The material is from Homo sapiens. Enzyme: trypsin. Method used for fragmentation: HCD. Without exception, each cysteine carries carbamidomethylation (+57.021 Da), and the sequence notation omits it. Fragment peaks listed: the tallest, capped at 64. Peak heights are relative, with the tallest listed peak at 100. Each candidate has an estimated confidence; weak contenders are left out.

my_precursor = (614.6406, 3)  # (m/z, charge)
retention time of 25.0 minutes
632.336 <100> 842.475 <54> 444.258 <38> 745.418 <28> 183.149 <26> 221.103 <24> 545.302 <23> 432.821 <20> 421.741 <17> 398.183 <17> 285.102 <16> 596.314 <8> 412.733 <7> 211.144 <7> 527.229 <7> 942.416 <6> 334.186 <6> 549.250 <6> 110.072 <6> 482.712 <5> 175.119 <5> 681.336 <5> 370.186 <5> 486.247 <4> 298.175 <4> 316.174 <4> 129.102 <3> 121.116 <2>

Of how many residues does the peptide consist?
16 residues.

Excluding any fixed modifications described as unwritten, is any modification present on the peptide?
Yes. To report: oxidation on M1.

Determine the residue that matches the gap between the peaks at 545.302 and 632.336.
Observed 87.034, residue mass 87.032, matched to serine (S).

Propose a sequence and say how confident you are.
{"M[+15.9949]HIEKDETPLSTPTAR": 0.99}

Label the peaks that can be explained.
immonium H: 110.072
y1: 175.119
internal-PL-CO: 183.149
internal-PL: 211.144
b2-CH4SO: 221.103
b2: 285.102
internal-PLS: 298.175
b3-CH4SO: 334.186
a3: 370.186
b3: 398.183
y8-H2O(2+): 412.733
y8(2+): 421.741
y4: 444.258
b4: 527.229
y5: 545.302
b9(2+): 549.250
y6: 632.336
y7: 745.418
y8: 842.475

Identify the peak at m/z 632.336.
m/z 632.336 is labelled y6, which refers to the last 6 residues (STPTAR), charge 1+.

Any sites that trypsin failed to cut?
Missed cleavages: 1; C-terminal to K5.

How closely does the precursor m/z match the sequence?
Against the calculated m/z of 614.6402, the error is +0.6 ppm.

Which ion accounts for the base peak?
m/z 632.336 is assigned as y6, that is, the last 6 residues (STPTAR), charge 1+.